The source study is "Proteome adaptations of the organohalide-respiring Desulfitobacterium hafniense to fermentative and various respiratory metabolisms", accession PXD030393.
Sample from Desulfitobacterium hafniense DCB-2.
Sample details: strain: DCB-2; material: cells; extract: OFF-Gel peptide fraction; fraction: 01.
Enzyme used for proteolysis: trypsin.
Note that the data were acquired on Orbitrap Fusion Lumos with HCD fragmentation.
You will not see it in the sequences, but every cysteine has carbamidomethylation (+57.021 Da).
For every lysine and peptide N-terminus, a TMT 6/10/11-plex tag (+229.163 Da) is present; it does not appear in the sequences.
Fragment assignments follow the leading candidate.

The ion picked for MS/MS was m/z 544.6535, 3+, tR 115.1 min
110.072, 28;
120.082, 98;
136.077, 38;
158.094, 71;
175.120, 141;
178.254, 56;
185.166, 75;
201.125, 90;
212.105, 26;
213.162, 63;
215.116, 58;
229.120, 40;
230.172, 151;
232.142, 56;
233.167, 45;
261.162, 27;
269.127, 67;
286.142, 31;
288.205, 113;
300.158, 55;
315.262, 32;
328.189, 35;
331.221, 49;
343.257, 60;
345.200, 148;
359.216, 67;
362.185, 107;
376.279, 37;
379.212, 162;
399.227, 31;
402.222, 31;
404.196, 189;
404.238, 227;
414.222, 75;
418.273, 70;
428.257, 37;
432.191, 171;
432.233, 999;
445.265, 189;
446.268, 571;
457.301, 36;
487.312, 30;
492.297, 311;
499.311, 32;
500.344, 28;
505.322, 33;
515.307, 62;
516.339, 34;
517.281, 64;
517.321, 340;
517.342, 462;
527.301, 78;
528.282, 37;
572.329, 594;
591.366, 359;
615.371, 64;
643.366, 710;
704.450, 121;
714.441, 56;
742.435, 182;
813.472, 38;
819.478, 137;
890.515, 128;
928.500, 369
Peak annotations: 175.120 y1 +R, 232.142 y2 +G, 379.212 y3 +F, 492.297 y4 +I, 591.366 y5 +V, 704.450 y6 +I, 819.478 y7 +D, 890.515 y8 +A, 343.257 b1 +L, 457.301 b3 +GG, 572.329 b4 +N[+0.9840], 643.366 b5 +A, 742.435 b6 +V, 813.472 b7 +A, 928.500 b8 +D, 158.094 y1-NH3, 215.116 y2-NH3, 362.185 y3-NH3, 315.262 a1, 615.371 a5, 714.441 a6, 185.166 internal IV-CO, 201.125 internal DI-CO, 213.162 internal IV, 229.120 internal DI, 233.167 internal IF-CO, 261.162 internal IF, 286.142 internal N[+0.9840]AV, 300.158 internal ADI, 328.189 internal DIV, 399.227 internal VADI, 120.082 imm(F), 230.172 whole tag
Peptide matches: {"LGGN[+0.9840]AVADIVIFGR": 0.99}
Error: +8.6 ppm
Explained intensity: 51%
Bonds covered: 12 of 13
From protein: Urocanate reductase (Dhaf_4309, B8FUP4)
Residues: 461-474